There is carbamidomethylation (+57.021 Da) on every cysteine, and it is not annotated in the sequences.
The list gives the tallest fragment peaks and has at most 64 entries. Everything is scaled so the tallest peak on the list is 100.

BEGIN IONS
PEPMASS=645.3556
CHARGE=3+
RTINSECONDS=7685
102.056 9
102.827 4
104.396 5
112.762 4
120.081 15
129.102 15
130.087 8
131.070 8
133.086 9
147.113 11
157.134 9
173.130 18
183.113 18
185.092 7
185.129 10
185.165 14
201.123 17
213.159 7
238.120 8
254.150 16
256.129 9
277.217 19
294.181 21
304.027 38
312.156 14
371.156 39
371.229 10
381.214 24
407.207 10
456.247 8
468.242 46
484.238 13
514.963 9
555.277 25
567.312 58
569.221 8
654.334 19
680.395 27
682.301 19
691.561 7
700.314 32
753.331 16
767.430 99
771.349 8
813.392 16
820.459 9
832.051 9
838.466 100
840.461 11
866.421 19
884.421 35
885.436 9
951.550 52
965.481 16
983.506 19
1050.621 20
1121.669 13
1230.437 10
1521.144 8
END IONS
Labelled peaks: y_8 = 838.466, y_7 = 767.430, y_5 = 567.312, y_9 = 951.550, y_4 = 468.242, internal-PSAD = 371.156, b_9 = 884.421, b_7 = 700.314, y_6 = 680.395, internal-PSADLA = 555.277, y_3 = 381.214, y_2 = 294.181, y_10 = 1050.621, b_9-H2O = 866.421, b_10 = 983.506, b_7-H2O = 682.301, b_2-H2O = 183.113, a_2 = 173.130, b_2 = 201.123, b_8 = 813.392, b_10-H2O = 965.481, immonium F = 120.081, y_1-H2O = 129.102, b_3-H2O = 312.156, internal-VI-CO = 185.165, y_11 = 1121.669, internal-PSADL = 484.238, y_1 = 147.113, internal-LA = 185.129, internal-VIAS = 371.229, internal-LA-CO = 157.134, y_8-H2O = 820.459, internal-PSA = 256.129, immonium E = 102.056, internal-PSA-H2O = 238.120, y_1-NH3 = 130.087, internal-PS = 185.092, internal-VI = 213.159
Hits:
1) ISEPSADLAVIASIVSSFK (near certain)
Formula: C87H144N20O29
Calculated monoisotopic mass: 1933.0408 Da
Mass error: +2.1 ppm
Backbone bonds with an ion: 13 of 18
From protein: DNA repair protein RadA (radA, A0AAI8MKY0)
Location: 360-378
Protein's organism: Helicobacter cinaedi
Measured neutral mass: 1933.045 Da

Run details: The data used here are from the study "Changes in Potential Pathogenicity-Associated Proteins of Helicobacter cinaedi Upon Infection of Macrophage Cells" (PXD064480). Species of origin: Helicobacter cinaedi CCUG 18818 = ATCC BAA-847. The digesting enzyme was trypsin. Measured on Q Exactive HF.